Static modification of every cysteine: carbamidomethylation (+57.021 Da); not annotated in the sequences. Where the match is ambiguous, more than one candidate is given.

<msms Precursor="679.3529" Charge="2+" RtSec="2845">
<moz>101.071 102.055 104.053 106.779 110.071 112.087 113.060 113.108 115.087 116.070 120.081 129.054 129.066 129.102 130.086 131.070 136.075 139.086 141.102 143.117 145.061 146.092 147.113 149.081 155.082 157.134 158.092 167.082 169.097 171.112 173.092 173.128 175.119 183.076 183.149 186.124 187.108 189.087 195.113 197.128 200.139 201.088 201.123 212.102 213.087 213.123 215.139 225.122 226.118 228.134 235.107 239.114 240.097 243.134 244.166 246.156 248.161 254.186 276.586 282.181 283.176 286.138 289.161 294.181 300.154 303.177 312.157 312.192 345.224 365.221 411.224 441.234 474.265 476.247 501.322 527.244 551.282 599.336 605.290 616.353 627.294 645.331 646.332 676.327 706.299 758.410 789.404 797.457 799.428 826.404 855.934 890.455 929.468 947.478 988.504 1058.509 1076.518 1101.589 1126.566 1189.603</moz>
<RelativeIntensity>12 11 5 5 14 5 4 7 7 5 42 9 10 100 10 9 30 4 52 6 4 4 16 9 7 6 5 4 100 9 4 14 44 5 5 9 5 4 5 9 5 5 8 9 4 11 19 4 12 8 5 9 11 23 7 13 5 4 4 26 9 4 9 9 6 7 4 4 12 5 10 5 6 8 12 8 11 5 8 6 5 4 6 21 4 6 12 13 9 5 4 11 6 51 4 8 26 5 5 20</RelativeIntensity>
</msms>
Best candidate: [Delta:H(2)C(2)]-AALEGTLAETEAR
Confidence: 85%
Cleavages seen: 10 of 12 | Protein: Keratin, type I cytoskeletal 19 (Krt19, P19001) | Residues: 321-333 | Residues the ladder does not order: A1-A2, T10-E11
Labelled peaks:
- 175.119: y_1
- 246.156: y_2
- 476.247: y_4
- 605.290: y_5
- 676.327: y_6
- 789.404: y_7
- 890.455: y_8
- 947.478: y_9
- 1076.518: y_10
- 1189.603: y_11
- 169.097: b_2
- 282.181: b_3
- 411.224: b_4
- 158.092: y_1-NH3
- 929.468: y_9-H2O
- 1058.509: y_10-H2O
- 551.282: b_6-H2O
- 141.102: a_2
- 254.186: a_3
- 300.154: LEG internal
- 102.055: immonium E
- 112.087: immonium R-NH3

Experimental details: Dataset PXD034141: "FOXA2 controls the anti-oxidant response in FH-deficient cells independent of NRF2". Origin (species): Mus musculus. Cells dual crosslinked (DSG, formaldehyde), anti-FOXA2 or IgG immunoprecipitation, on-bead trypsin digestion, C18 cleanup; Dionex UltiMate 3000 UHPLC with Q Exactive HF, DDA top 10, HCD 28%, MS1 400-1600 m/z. The sample: strain: Fh1-/- clone 1 cell line; material: cells; genotype: Fh1 knockout; time: 48 hours culture; extract: RIME immunoprecipitation, on-bead tryptic digest. Digestion enzyme: trypsin. Instrument: Q Exactive HF; fragmentation: HCD.